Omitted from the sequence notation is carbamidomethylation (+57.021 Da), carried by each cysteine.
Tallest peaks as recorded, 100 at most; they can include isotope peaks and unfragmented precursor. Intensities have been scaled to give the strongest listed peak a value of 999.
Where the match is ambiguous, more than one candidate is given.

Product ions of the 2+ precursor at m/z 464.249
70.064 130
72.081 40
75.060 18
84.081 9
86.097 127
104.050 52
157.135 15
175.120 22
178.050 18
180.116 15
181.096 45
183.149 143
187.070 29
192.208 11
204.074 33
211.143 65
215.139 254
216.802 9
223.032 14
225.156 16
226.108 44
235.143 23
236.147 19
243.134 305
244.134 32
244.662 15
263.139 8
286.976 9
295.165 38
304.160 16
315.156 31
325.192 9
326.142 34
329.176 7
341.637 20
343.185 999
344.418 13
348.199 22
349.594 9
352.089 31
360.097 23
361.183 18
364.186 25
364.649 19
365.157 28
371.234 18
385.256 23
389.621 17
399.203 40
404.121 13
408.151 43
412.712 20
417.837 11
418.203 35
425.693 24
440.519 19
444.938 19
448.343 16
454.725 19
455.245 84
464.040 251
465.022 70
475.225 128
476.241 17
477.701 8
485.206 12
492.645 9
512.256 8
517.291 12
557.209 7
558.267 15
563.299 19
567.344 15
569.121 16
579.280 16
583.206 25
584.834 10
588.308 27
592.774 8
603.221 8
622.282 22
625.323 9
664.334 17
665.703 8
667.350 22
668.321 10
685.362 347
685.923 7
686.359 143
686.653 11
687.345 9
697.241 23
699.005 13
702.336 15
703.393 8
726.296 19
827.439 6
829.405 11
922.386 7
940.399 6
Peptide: LEPLGGGER
Match probability: 99%
Calculated monoisotopic mass: 926.4821 Da
Cleavages seen: 7 of 8
From protein: Cyclase/dehydrase (HFX_0187, I3R118)
Residues: 94-102
Measured neutral mass: 926.483 Da
Peak labels:
175.120 → y1
304.160 → y2
361.183 → y3
418.203 → y4
475.225 → y5
588.308 → y6
685.362 → y7
343.185 → y7^2
243.134 → b2
667.350 → y7-18
215.139 → a2
455.245 → parent-18^2
183.149 → internal-PL-28
187.070 → internal-GE
211.143 → internal-PL
70.064 → Imm-P
86.097 → Imm-L/I
244.134 → b2+i
686.359 → y7+i

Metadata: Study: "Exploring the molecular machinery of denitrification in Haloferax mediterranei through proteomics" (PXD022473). Origin (species): Haloferax mediterranei ATCC 33500. Conditions of this sample: strain: R-4 (ATCC 33500); material: membrane fraction (detergent micelles); genotype: wild type; treatment: anaerobic with 50 mM nitrate (denitrifying); time: 6 days anaerobic incubation; medium: 20% salt water with 0.5% yeast extract; extract: Triton X-100 solubilised membrane proteins; method: reversed-phase peptide LC, positive ESI QTOF, Auto MS/MS. Proteins were cut into peptides with trypsin. Fragment ions were generated by CID.